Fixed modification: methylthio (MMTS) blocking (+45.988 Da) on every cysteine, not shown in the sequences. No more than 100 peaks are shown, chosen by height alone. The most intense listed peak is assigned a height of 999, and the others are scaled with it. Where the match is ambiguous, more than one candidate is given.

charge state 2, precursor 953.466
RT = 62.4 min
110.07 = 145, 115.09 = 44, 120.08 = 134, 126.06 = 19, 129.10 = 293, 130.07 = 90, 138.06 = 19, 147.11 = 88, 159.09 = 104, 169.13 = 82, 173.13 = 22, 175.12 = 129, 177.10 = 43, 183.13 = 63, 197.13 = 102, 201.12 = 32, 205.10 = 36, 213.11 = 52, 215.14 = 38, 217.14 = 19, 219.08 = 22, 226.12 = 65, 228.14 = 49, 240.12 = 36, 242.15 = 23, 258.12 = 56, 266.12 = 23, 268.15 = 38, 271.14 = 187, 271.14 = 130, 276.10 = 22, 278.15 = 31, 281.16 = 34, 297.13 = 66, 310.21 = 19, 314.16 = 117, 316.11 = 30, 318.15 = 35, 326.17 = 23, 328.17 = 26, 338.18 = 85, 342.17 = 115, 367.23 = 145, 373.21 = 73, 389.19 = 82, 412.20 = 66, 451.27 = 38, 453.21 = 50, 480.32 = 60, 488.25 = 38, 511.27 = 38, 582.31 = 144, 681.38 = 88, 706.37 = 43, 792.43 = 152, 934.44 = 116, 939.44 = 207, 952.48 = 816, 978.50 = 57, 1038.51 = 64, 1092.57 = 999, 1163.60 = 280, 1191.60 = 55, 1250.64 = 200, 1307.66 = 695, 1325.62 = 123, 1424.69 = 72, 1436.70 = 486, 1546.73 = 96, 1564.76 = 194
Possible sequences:
- GVNAQEGSAPWQVMLYR	firm
Modified residues: none | Monoisotopic mass: 1904.9203 Da | Bond coverage: 12 of 16 | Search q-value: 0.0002 | Neutral mass: 1904.917 Da
Labelled peaks: 159.09 (immonium W), 175.12 (y1), 228.14 (internal QV), 271.14 (b3), 338.18 (y2), 412.20 (internal PWQ), 451.27 (y3), 453.21 (b5-NH3), 511.27 (internal PWQV), 582.31 (y4), 681.38 (y5), 978.50 (y7-NH3), 1092.57 (y8), 1163.60 (y9), 1250.64 (y10), 1307.66 (y11), 1436.70 (y12), 1546.73 (y13-H2O), 1564.76 (y13)

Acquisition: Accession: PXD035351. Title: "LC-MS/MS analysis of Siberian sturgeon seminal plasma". Taxonomy: Acipenser baerii. Recorded for this sample: material: seminal plasma; treatment: LH-RH injection. Protein cleavage by trypsin. Mass spectrometer: Orbitrap Exploris 480.